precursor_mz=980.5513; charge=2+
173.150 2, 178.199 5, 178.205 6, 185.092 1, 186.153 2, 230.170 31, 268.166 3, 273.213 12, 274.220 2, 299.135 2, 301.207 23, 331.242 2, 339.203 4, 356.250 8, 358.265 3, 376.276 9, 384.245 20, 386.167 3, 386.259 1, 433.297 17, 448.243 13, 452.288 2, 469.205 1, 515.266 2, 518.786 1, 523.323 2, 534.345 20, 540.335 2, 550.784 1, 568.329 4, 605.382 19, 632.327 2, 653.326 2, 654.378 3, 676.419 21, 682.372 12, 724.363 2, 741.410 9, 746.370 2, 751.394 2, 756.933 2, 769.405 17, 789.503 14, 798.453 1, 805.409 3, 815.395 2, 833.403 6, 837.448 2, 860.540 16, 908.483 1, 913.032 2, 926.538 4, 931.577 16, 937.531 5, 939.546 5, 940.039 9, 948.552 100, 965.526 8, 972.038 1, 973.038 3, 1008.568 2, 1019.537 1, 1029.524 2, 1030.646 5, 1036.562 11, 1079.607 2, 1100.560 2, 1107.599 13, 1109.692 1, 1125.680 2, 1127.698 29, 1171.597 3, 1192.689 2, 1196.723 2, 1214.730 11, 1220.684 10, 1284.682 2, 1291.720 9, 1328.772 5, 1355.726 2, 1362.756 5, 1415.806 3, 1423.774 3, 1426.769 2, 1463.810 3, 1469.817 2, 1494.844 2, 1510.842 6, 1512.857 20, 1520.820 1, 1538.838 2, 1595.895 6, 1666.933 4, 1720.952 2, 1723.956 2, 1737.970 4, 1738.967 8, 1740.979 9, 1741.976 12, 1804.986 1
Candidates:
- (tmt)-AM(ox)PSNSPVAALAATGK(tmt): high, 99%
Mods: a TMT 6/10/11-plex tag on the N-terminus, oxidation on M2 and a TMT 6/10/11-plex tag on K16
Monoisotopic mass: 1959.0865 Da
Error: +0.8 ppm
Explained intensity: 79%
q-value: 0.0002
Source protein: Vesicle-associated membrane protein-associated protein B (Vapb, Q9QY76)
Location: 201-216
Organism: Mus musculus
Order not fixed by the main ion series: none
Fragment ions: 948.552 [precursor-CH4SO^2+]; 230.170 [intact tag]; 1127.698 [y10]; 301.207 [b1]; 676.419 [y5]; 384.245 [b2-CH4SO]; 534.345 [y3]; 1512.857 [y14]; 605.382 [y4]; 769.405 [b6-CH4SO]; 433.297 [y2]; 931.577 [y8]; 860.540 [y7]; 789.503 [y6]; 448.243 [b2]; 1107.599 [b10-CH4SO]; 682.372 [b5-CH4SO]; 273.213 [a1]; 1036.562 [b9-CH4SO]; 1214.730 [y11]; 1220.684 [b11-CH4SO]; 376.276 [y1]; 1291.720 [b12-CH4SO]; 965.526 [b8-CH4SO]; 1595.895 [y15-CH4SO]; 833.403 [b6]; 1362.756 [b13-CH4SO]; 1328.772 [y12]; 1030.646 [y9]; 568.329 [b4-CH4SO]; 339.203 [internal-PVAA]; 386.167 [internal-PSNS]; 1415.806 [y13]; 1171.597 [b10]; 805.409 [a6]; 358.265 [y1-H2O]; 268.166 [internal-PVA]; 1463.810 [b14-CH4SO]; 1100.560 [b9]; 746.370 [b5]; 1284.682 [b11]; 1355.726 [b12]; 1029.524 [b8]; 1426.769 [b13]; 1494.844 [y14-H2O]; 452.288 [internal-PVAAL]; 523.323 [internal-PVAALA]; 1196.723 [y11-H2O]; 815.395 [b6-H2O]; 299.135 [internal-PSN]; 756.933 [y14^2+]; 632.327 [b4]; 972.038 [precursor-NH3^2+]; 1520.820 [b15-CH4SO]; 1109.692 [y10-H2O]; 185.092 [internal-PS]

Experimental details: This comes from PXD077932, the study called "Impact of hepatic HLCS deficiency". Biological source: Mus musculus. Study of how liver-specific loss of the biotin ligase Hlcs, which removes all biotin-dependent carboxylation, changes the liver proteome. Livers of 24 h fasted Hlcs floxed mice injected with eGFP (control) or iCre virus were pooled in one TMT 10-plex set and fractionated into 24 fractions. Conditions of this sample: run type: fraction series; material: liver; genotype: Hlcs floxed; time: 24 h fasted; tmt mix: eGFP-injected control and iCre-injected Hlcs liver knockout; fraction: 7. Enzyme: trypsin. These are HCD spectra acquired on Orbitrap Fusion Lumos.